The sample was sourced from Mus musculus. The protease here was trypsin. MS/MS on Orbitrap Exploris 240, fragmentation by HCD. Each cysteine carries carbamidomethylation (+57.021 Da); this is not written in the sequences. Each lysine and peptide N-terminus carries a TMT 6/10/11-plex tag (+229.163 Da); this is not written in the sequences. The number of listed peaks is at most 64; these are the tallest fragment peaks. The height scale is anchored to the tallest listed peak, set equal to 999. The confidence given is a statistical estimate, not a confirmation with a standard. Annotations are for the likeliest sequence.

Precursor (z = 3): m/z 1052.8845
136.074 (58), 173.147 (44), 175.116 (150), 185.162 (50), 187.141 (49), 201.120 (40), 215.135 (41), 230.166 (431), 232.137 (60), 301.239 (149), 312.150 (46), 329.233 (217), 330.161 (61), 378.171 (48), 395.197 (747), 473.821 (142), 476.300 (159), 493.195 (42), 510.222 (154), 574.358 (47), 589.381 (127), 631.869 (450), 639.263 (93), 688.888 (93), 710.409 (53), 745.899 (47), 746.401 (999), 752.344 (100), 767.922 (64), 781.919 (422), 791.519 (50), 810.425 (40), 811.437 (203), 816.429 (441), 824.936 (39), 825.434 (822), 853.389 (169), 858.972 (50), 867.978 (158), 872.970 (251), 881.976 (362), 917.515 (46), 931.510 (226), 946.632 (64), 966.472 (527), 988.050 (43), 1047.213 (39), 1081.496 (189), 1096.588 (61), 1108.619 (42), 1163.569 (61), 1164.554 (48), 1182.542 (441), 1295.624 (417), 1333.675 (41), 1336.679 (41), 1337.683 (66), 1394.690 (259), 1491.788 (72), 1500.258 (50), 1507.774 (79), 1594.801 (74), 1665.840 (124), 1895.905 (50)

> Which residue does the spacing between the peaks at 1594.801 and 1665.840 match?
It works out to 71.039, which fits alanine (A) (residue mass 71.037).

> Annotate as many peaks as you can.
136.074 → immonium Y
175.116 → y1
187.141 → internal-IT-CO
201.120 → internal-SL
215.135 → internal-IT
230.166 → whole tag
232.137 → y2
301.239 → a1
312.150 → internal-ITD-H2O
329.233 → b1
330.161 → internal-ITD
378.171 → y3-NH3
395.197 → y3
473.821 → b4²⁺
476.300 → b2
493.195 → y4-NH3
510.222 → y4
574.358 → b7²⁺
589.381 → b3
631.869 → b8²⁺
639.263 → y5
688.888 → b9²⁺
746.401 → b10²⁺
752.344 → y6
781.919 → b11²⁺
816.429 → b12-H2O²⁺
825.434 → b12²⁺
853.389 → y7
872.970 → b13-H2O²⁺
881.976 → b13²⁺
931.510 → b14²⁺
946.632 → b4
966.472 → y8
988.050 → b15²⁺
1047.213 → precursor-NH3³⁺
1081.496 → y9
1182.542 → y10
1295.624 → y11
1394.690 → y12
1491.788 → b10
1507.774 → y13
1594.801 → y14
1665.840 → y15

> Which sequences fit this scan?
VFLKGGSDNDASLVITDLTLEDYGR [high, 99%]

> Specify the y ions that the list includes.
y1, y2, y3, y4, y5, y6, y7, y8, y9, y10, y11, y12, y13, y14 and y15.

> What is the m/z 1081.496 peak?
At m/z 1081.496: y9, corresponding to the last 9 residues (DLTLEDYGR), charge 1+.